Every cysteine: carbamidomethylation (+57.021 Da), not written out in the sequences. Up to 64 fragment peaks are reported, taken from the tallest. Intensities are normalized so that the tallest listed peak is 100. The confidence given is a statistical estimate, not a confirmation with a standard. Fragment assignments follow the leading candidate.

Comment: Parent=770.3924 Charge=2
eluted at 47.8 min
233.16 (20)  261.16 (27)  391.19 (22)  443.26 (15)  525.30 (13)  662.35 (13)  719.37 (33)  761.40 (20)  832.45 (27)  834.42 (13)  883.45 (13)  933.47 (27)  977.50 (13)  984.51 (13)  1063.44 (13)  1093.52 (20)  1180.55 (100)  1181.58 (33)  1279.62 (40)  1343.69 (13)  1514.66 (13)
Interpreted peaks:
719.37 y6
832.45 y7 +I
1093.52 y9 +CT
1180.55 y10 +S
1279.62 y11 +V
261.16 b2 +LF
233.16 a2
761.40 parent-H2O++
Putative peptide: LFVSCTIQSIDEK 0.90
Modifications: only the fixed ones | Molecular formula: C67H110N16O23S | Monoisotopic mass: 1538.7650 Da | Intensity explained: 57% | Cleavages seen: 5 of 12 | Protein match: Acyl-coenzyme A thioesterase THEM4 (Them4, Q3UUI3) | Location: 198-210 | Organism: Mus musculus | Order not shown by the fragments: L1-F2, C5-T6, Q8-K13

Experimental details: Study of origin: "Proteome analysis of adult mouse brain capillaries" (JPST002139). Sample organism: Mus musculus. Conditions of this sample: time: adult. Cleavage enzyme: trypsin. The mass spectrometer used for acquisition was TripleTOF 5600.